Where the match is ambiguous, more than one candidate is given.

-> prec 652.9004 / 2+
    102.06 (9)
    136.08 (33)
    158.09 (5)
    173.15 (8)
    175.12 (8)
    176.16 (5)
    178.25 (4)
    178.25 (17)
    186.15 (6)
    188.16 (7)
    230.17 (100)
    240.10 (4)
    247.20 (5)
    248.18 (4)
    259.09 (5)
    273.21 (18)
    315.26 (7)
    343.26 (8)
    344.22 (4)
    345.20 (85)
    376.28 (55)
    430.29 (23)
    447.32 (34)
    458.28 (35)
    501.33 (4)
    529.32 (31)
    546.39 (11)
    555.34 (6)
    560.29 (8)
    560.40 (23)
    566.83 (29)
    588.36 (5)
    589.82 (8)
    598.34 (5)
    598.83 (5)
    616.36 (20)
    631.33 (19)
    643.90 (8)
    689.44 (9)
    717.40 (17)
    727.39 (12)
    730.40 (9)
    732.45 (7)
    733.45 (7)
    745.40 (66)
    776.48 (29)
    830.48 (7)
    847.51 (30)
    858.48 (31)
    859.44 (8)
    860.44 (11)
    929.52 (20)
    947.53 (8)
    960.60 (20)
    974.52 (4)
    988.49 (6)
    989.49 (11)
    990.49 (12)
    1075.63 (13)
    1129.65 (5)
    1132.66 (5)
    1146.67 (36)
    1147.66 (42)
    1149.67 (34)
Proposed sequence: [+229.1629]-DIASEIAK[+229.1629]
Probability: 0.99
Competing matches: none close
Modifications: a TMT 6/10/11-plex tag on the N-terminus and a TMT 6/10/11-plex tag on K8; Calculated mass: 1303.7753 Da; Backbone bonds with an ion: 7 of 7; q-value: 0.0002; Source protein: Sulfur relay protein, TusE/DsrC/DsvC family (Dhaf_0853, B8FX30); Protein positions: 27-34; Species: Desulfitobacterium hafniense; Order not shown by the fragments: none
Fragment annotation:
  230.17 tag ion
  345.20 b1
  745.40 b5
  376.28 y1
  458.28 b2
  447.32 y2
  858.48 b6
  529.32 b3
  847.51 y6
  776.48 y5
  430.29 a2
  560.40 y3
  929.52 b7
  616.36 b4
  960.60 y7
  717.40 a5
  727.39 b5-H2O
  689.44 y4
  102.06 immonium E
  643.90 precursor-H2O(2+)
  830.48 y6-NH3
  588.36 a4
  598.34 b4-H2O
  501.33 a3

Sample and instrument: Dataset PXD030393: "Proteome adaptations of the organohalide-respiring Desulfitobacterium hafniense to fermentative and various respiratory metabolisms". The sample derives from Desulfitobacterium hafniense DCB-2. Experimental condition: strain: DCB-2; material: cells; extract: OFF-Gel peptide fraction; fraction: 01. Peptides were generated by digestion with trypsin. Instrument = Orbitrap Fusion Lumos; fragmentation = HCD.